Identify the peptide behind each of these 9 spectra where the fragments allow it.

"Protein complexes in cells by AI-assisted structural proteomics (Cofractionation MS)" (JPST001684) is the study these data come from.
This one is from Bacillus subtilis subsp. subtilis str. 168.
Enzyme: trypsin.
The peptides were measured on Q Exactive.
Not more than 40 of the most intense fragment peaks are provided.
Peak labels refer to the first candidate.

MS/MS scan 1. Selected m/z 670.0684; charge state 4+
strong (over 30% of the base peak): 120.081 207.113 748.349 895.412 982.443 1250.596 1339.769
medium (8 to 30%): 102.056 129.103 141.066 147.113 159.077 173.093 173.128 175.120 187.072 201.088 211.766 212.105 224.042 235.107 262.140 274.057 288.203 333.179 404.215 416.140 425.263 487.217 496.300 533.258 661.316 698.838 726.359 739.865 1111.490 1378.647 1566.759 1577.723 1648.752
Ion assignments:
147.11	y1
262.14	y2
333.18	y3
404.22	y4
533.26	y5
661.32	y6
748.35	y7
895.41	y8
982.44	y9
1111.49	y10
187.07	b2
698.84	b12 2+
1566.76	b14
129.10	y1-H2O
1378.65	b12-H2O
739.87	b13-NH3 2+
159.08	a2
173.09	int AE-CO
201.09	int AE
207.11	int SF-CO
235.11	int SF
102.06	imm(E)
120.08	imm(F)
Peptide: DAN[+0.9840]DVC[+71.0371]AHIRKTVAESFSQEAADK (fairly high) / DANDVC[+71.0371]AHIRKTVAESFSQEAADK via the M+1 peak (very low)
Species: Bacillus subtilis

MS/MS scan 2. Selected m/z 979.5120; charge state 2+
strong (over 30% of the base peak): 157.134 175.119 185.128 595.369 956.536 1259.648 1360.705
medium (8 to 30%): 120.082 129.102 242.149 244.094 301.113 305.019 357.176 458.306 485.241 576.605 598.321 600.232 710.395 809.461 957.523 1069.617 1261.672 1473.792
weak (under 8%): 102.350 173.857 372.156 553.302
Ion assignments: nothing assigned
Peptide: no reliable match

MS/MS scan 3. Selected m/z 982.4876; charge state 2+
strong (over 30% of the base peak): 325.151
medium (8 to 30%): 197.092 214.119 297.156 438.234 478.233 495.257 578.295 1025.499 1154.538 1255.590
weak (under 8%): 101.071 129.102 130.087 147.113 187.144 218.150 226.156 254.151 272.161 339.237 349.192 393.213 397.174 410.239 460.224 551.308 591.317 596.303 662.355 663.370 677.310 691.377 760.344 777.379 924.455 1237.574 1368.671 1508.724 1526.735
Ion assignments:
147.11	y1
218.15	y2
349.19	y3
478.23	y4
591.32	y5
662.36	y6
777.38	y7
924.46	y8
1025.50	y9
1154.54	y10
1255.59	y11
1368.67	y12
1526.74	y14
197.09	b2
325.15	b3
438.23	b4
495.26	b5
596.30	b6
129.10	y1-H2O
130.09	y1-NH3
460.22	y4-H2O
1237.57	y11-H2O
1508.72	y14-H2O
578.30	b6-H2O
691.38	b7-H2O
297.16	a3
410.24	a4
254.15	int IGT-H2O
272.16	int IGT
101.07	imm(Q)
Peptide: VN(-17.03)QIGTLTETFDAIEMAK (low) / VNQ(-17.03)IGTLTETFDAIEMAK (very low)

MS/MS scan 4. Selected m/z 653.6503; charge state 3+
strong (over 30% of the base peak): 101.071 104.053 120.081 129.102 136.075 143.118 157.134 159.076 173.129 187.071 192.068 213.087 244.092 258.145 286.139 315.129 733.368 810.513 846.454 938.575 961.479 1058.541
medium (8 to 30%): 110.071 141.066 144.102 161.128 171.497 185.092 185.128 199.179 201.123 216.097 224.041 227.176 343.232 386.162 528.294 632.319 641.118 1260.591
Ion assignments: nothing assigned
Peptide: unknown

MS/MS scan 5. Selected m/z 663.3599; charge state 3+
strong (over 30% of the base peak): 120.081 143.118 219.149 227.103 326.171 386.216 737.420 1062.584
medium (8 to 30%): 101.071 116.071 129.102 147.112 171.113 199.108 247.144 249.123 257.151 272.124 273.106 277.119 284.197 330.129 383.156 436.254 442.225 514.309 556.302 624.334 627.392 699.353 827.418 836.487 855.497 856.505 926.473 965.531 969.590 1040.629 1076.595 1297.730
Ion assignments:
147.11	y1
436.25	y4
624.33	y6
737.42	y7
836.49	y8
965.53	y9
1062.58	y10
171.11	b2
284.20	b3
556.30	b5
699.35	b6
827.42	b7
926.47	b8
129.10	y1-H2O
143.12	a2
199.11	int PE-CO
227.10	int PE
249.12	int TF
257.15	int LE(+14.02)
272.12	int E(+14.02)Q
273.11	int E(+14.02)E
326.17	int VPE
101.07	imm(Q)
120.08	imm(F)
Peptide: AVLE(+14.02)EE(+14.02)QVPEVLSTFAAK (low) / AVLEE(+14.02)E(+14.02)QVPEVLSTFAAK (low) / AVLE(+14.02)E(+14.02)EQVPEVLSTFAAK (very low)
Species: Bacillus subtilis

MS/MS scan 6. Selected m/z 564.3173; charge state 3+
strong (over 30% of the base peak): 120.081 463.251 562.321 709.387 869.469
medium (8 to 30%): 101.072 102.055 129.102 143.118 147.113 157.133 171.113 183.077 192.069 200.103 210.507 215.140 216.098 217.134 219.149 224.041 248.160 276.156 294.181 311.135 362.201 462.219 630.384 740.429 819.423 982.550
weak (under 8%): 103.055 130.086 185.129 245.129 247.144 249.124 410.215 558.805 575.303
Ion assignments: nothing assigned
Peptide: not identified

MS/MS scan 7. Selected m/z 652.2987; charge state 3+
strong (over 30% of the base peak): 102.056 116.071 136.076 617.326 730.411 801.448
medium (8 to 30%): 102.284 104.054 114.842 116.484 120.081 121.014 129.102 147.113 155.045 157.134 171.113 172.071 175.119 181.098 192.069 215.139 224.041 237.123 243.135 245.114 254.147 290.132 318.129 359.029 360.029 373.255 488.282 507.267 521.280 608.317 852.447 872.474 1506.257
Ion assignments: nothing assigned
Peptide: none found

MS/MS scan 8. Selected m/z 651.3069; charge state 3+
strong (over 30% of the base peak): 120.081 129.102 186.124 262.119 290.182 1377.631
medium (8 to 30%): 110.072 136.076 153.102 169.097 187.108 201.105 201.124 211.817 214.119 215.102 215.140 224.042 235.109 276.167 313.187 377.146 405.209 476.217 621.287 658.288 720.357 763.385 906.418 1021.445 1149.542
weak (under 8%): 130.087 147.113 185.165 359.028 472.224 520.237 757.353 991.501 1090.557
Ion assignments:
276.17	y2
405.21	y3
520.24	y4
621.29	y5
720.36	y6
906.42	y8
1021.45	y9
1149.54	y10
1377.63	y12
215.10	b2
476.22	b4
187.11	a2
377.15	int DFN
472.22	int PMKD
658.29	int PMKDGE
120.08	imm(F)
Peptide: VDFNVPMKDGEVTDD(+14.02)TR (low) / VDFNVPMKDGEVTDDTR(+14.02) (low)
Species: Bacillus subtilis

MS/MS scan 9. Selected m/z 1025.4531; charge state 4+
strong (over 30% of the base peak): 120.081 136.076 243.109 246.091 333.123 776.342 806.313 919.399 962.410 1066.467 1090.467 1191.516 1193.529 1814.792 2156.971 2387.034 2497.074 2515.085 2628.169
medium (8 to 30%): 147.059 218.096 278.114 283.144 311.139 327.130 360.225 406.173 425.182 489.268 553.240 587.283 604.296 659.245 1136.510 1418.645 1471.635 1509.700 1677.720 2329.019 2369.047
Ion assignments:
360.23	y3
489.27	y4
604.30	y5
776.34	y7
962.41	y9
1090.47	y11
1191.52	y12
1418.65	y14
1677.72	y17
1814.79	y18
2156.97	y22
1136.51	y23 2+
2329.02	y24
1193.53	y25 2+
2515.09	y26
2628.17	y27
246.09	b2
333.12	b3
659.25	b6
806.31	b7
919.40	b8
1066.47	b9
1471.64	b12
2497.07	y26-H2O
147.06	a1
218.10	a2
243.11	int NQ
278.11	int YN
283.14	int FY-CO
311.14	int FY
327.13	int PND
406.17	int YNQ
425.18	int FYN
553.24	int FYNQ
587.28	int PNDFI
120.08	imm(F)
136.08	imm(Y)
Peptide: C[+71.0371]ASPNDFIFYNQLEGGN[+0.9840]GSVVHSGDNLTGAGEGDDENVK (medium)